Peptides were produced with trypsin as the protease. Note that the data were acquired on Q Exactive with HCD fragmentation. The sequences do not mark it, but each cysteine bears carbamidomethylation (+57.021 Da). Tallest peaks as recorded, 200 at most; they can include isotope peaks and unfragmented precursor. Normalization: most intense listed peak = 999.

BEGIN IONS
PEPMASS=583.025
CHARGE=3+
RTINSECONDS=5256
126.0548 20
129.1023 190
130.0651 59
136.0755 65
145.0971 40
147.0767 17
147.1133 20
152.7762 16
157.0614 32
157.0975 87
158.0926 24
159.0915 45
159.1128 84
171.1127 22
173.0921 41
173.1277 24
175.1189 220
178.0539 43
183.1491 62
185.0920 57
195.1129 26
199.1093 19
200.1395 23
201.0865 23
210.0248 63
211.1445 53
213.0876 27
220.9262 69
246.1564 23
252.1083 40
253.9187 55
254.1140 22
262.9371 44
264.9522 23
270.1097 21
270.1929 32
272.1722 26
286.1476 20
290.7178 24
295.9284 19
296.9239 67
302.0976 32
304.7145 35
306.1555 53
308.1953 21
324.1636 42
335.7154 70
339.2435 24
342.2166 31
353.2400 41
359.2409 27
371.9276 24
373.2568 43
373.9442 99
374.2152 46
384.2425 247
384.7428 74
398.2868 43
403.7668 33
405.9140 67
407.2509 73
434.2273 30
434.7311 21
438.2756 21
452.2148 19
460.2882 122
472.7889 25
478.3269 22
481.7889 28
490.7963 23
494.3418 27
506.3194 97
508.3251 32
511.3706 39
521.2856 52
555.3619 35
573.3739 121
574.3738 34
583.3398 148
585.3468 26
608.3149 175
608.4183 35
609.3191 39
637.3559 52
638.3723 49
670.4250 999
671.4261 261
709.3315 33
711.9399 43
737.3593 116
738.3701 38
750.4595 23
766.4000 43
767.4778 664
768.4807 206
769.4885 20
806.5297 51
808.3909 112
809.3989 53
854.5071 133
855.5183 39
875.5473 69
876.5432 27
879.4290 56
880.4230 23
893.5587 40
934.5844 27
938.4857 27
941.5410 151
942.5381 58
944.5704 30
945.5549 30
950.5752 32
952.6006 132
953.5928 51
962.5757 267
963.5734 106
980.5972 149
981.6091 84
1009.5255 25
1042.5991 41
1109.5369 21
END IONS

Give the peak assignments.
670.4250: y6, 767.4778: y7, 962.5757: b9-H2O, 671.4261: y6 isotope, 384.2425: y7^2, 175.1189: y1, 768.4807: y7 isotope, 941.5410: y9, 980.5972: b9, 854.5071: y8, 952.6006: a9, 460.2882: y4, 573.3739: y5, 963.5734: b9-H2O isotope, 157.0975: internal SP-CO, 981.6091: b9 isotope, 384.7428: y7^2 isotope, 335.7154: y6^2, 875.5473: b8-H2O, 183.1491: internal LP-CO, 942.5381: y9 isotope, 185.0920: internal SP, 211.1445: internal LP, 806.5297: b7, 398.2868: b3, 353.2400: b6^2, 1042.5991: y10, 893.5587: b8, 511.3706: b4, 855.5183: y8 isotope, 304.7145: b5^2, 555.3619: y5-H2O, 608.4183: b5, 574.3738: y5 isotope, 403.7668: b7^2, 270.1929: internal LR, 342.2166: y3-NH3, 481.7889: b9-H2O^2, 876.5432: b8-H2O isotope, 494.3418: b4-NH3, 359.2409: y3, 195.1129: internal PP, 158.0926: y1-NH3, 490.7963: b9^2, 246.1564: y2, 750.4595: y7-NH3, 171.1127: internal PT-CO, 438.2756: b8-H2O^2, 308.1953: internal LPP, 769.4885: y7 2nd isotope, 199.1093: internal PT

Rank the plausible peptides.
KLRLPPTSSPPLTLAR, 99%